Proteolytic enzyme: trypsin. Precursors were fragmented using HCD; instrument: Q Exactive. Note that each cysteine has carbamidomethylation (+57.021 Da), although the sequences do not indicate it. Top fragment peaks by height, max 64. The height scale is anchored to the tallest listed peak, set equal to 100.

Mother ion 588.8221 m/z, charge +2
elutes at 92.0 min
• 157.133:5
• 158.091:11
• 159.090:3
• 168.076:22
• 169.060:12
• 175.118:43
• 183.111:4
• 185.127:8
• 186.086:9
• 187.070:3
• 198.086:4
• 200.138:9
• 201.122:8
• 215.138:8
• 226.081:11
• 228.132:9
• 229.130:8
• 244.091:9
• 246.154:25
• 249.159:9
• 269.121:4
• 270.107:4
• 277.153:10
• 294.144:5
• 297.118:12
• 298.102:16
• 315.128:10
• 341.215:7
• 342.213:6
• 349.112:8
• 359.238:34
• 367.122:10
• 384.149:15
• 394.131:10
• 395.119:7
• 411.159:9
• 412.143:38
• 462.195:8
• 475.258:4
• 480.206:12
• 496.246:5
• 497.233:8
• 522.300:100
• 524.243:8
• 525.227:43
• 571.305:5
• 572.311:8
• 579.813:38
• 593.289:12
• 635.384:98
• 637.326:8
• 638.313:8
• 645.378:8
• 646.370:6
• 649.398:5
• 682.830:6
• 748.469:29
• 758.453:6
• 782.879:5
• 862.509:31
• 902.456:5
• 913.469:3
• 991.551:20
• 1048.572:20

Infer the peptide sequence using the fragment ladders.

The precursor appears at m/z 588.8221 with charge 2+; its neutral mass is 1175.630 Da.

The y series is read from the C-terminus and starts from water plus a proton (19.018):
y1 175.118: +156.100 = R
y2 246.154: +71.036 = A
y3 359.238: +113.084 = L/I
y4 522.300: +163.062 = Y
y5 635.384: +113.084 = L/I
y6 748.469: +113.085 = L/I
y7 862.509: +114.040 = N
y8 991.551: +129.042 = E
y9 1048.572: +57.021 = G
What is left from the last y ion to MH+: 128.06 = Q

b ions read from the N-terminal end; the starting point is a proton (1.007):
b2 186.086: +185.079 = tentatively A + N, or G + Q, order unknown
b3 315.128: +129.042 = E

The peptide matched here is QGENLLYLAR; its mass is calculated as 1175.630 Da. Telling L from I takes more than these masses.

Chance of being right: 0.99
Fragment annotation:
522.30  y4
635.38  y5
175.12  y1
525.23  b5-NH3
579.81  precursor-H2O++
412.14  b4-NH3
359.24  y3
862.51  y7
748.47  y6
246.15  y2
168.08  b2-H2O
1048.57  y9
991.55  y8
298.10  b3-NH3
169.06  b2-NH3
297.12  b3-H2O
158.09  a2
226.08  internal-EN-H2O
315.13  b3
277.15  internal-LY
249.16  internal-LY-CO
228.13  internal-NL
411.16  b4-H2O
186.09  b2
244.09  internal-EN
200.14  internal-NL-CO
185.13  internal-LA
229.13  y2-NH3
524.24  b5-H2O
637.33  b6-H2O
638.31  b6-NH3
341.22  internal-NLL
342.21  y3-NH3
157.13  internal-LA-CO
913.47  b8-H2O
187.07  internal-GE